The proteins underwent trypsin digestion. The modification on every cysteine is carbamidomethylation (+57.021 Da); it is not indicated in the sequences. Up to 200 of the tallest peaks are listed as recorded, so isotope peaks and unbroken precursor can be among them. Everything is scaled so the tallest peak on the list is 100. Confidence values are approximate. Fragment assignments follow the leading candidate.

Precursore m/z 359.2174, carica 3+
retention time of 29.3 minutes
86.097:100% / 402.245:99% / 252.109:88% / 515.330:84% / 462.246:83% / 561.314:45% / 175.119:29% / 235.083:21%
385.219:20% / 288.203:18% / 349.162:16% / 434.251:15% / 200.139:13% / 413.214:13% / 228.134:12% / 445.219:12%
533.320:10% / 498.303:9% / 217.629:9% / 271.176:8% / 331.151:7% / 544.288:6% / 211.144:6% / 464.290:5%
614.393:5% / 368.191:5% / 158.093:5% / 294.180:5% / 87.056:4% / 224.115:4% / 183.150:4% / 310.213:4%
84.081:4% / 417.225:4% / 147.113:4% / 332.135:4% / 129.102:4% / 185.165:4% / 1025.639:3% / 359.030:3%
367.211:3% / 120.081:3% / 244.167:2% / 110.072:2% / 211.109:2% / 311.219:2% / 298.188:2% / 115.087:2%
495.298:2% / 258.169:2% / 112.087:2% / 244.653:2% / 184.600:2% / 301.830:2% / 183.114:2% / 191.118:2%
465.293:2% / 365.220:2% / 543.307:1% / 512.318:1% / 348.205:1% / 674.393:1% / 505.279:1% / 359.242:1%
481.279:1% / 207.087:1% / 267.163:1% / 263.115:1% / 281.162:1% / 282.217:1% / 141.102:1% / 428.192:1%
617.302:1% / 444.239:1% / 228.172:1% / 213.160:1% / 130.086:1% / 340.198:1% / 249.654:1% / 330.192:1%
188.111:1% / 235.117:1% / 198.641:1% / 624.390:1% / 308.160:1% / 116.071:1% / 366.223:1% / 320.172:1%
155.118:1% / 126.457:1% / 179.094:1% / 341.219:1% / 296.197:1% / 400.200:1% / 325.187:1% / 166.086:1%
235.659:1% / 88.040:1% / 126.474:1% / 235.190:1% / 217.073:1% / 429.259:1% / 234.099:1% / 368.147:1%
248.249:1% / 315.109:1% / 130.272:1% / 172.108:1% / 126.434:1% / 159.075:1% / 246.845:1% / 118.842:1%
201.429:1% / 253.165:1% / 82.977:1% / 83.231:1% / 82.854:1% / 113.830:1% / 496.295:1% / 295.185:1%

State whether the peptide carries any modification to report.
No, there is none to report.

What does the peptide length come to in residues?
Number of residues: 9.

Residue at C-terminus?
Arginine (R)

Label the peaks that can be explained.
175.119: y1
288.203: y2
402.245: y3
515.330: y4
258.169: y4^2
614.393: y5
252.109: b2
349.162: b3
462.246: b4
561.314: b5
281.162: b5^2
674.393: b6
158.093: y1-NH3
271.176: y2-NH3
385.219: y3-NH3
498.303: y4-NH3
249.654: y4-NH3^2
234.099: b2-H2O
235.083: b2-NH3
331.151: b3-H2O
332.135: b3-NH3
444.239: b4-H2O
445.219: b4-NH3
543.307: b5-H2O
544.288: b5-NH3
87.056: a1
224.115: a2
434.251: a4
533.320: a5
183.150: int PL-CO
185.165: int LV-CO
200.139: int LN-CO
211.144: int PL
213.160: int LV
228.134: int LN
235.117: int HP
310.213: int PLV
341.219: int LNI
348.205: int HPL
86.097: imm L/I
110.072: imm H
112.087: imm R-NH3

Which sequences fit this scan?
{"NHPLVLNIR": "99%"}

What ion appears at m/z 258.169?
The ion y4^2 gives the peak at m/z 258.169; it corresponds to the last 4 residues (LNIR), charge 2+.